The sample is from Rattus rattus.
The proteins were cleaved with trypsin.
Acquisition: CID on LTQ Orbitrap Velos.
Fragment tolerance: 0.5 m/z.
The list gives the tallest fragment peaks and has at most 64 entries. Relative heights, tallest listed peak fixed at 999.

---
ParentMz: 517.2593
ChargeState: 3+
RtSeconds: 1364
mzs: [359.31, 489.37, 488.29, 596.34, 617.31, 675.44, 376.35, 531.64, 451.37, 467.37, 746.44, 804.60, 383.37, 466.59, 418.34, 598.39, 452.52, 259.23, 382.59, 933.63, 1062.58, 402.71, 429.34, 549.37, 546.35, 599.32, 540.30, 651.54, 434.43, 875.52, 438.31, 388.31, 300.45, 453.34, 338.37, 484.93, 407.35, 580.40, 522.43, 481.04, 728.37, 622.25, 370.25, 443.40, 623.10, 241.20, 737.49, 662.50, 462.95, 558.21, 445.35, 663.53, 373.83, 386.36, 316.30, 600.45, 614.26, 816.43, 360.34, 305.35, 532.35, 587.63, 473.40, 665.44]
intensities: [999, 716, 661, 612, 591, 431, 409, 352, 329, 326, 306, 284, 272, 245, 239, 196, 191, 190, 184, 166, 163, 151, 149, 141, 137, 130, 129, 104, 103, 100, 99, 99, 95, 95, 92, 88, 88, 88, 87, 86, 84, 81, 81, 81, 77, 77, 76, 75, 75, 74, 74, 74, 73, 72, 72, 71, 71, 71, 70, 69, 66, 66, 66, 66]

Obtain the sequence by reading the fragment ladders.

A neutral mass of 1548.756 Da follows from the precursor at m/z 517.2593 with charge 3+.

The y-ion series, read from the C-terminus, with a start of 19.018 (water plus a proton):
y 359.31: +340.29 = a stretch that the mass alone does not identify
y 488.29: +128.98 = E
y 617.31: +129.02 = E
y 746.44: +129.13 = E
y 875.52: +129.08 = E
Going from the last y ion to the whole peptide (MH+): 674.24 = a stretch that the mass alone does not identify

Start at 1.007 (a proton) and follow the b series from the N-terminus:
b1 376.35: +375.34 = A with the terminal +304.21
b2 489.37: +113.02 = L/I
b3 546.35: +56.98 = G
b4 675.44: +129.09 = E
b5 804.60: +129.16 = E
b6 933.63: +129.03 = E
b7 1062.58: +128.95 = E

Putting the steps together: (+304.21)-ALGEEEEE<340.29>. This is not a full sequence. Read L as L or I.

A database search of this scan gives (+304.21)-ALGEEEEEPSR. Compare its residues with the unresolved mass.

PSR accounts for the 340.29 gap (calc. 340.186).
Whole peptide: calculated 1548.757 Da, measured 1548.756.

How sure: 0.99
Peak assignments: 359.31 = y3, 360.34 = y3 isotope, 373.83 = y6^2, 376.35 = b1, 402.71 = b5^2, 429.34 = y7-H2O^2, 438.31 = y7^2, 467.37 = b6^2, 488.29 = y4, 489.37 = b2, 531.64 = y9^2 or b7^2, 546.35 = b3, 596.34 = b8^2, 617.31 = y5, 675.44 = b4, 746.44 = y6, 804.60 = b5, 875.52 = y7, 933.63 = b6, 1062.58 = b7